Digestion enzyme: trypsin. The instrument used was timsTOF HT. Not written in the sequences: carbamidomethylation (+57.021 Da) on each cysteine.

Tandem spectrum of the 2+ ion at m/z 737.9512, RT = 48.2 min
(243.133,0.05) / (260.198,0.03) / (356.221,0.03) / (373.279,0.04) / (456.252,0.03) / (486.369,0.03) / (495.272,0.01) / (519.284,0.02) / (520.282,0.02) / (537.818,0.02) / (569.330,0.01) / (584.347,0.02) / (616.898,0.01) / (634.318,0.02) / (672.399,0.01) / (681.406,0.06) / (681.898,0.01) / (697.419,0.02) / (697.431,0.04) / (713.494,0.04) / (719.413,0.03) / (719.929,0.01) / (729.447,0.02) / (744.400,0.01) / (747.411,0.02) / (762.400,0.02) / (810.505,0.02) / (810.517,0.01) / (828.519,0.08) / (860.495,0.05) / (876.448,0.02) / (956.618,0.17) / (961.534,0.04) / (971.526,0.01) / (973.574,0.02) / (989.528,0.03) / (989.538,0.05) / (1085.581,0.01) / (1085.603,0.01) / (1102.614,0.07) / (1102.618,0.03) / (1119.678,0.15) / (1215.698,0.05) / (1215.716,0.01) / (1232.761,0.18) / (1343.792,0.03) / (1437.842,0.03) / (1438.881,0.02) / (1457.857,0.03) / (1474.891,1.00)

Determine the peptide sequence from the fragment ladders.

The precursor ion at m/z 737.9512 carries charge 2+, so its neutral mass is 1473.888 Da.

y series, read from the C-terminus, starting from water plus a proton (19.018):
y2 260.198: +241.180 = a gap, perhaps K + L/I
y3 373.279: +113.081 = L/I
y4 486.369: +113.090 = L/I
y6 713.494: +227.125 = a gap, perhaps A + R, or L/I + N, or Q + V
y7 828.519: +115.025 = D
y8 956.618: +128.099 = K
y9 1119.678: +163.060 = Y
y10 1232.761: +113.083 = L/I
Last y ion to MH+: 242.13 = a gap, perhaps E + L/I, or K + N

b series, N-terminal residue first, counted from a proton (1.007):
b2 243.133: +242.126 = a gap, perhaps E + L/I, or K + N
b3 356.221: +113.088 = L/I
b4 519.284: +163.063 = Y
b6 762.400: +243.116 = a gap, perhaps D + K, or G + W, or R + S
b7 876.448: +114.048 = N
b8 989.528: +113.080 = L/I
b9 1102.614: +113.086 = L/I
b10 1215.698: +113.084 = L/I
Last b -> MH+ - H2O (whole peptide): 241.19 = a gap, perhaps K + L/I

Result: [242.126]LYKDNLLL[241.180], incomplete where a mass is shown. I and L are not distinguished.

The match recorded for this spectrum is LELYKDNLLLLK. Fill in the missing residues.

LE weighs 242.127, for the gap of 242.126.
LK weighs 241.179, for the gap of 241.180.
Peptide mass: 1473.881 Da (calculated).

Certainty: high
Annotation: 243.133 b2, 260.198 y2, 356.221 b3, 373.279 y3, 486.369 y4, 495.272 b8^2+, 519.284 b4, 672.399 y11-H2O^2+, 681.406 y11^2+, 713.494 y6, 729.447 parent-NH3^2+, 744.400 b6-H2O, 762.400 b6, 810.505 y7-H2O, 828.519 y7, 876.448 b7, 956.618 y8, 961.534 a8, 971.526 b8-H2O, 989.528 b8, 1085.581 b9-NH3, 1102.614 b9, 1119.678 y9, 1215.698 b10, 1215.716 y10-NH3, 1232.761 y10, 1343.792 y11-H2O, 1474.891 parent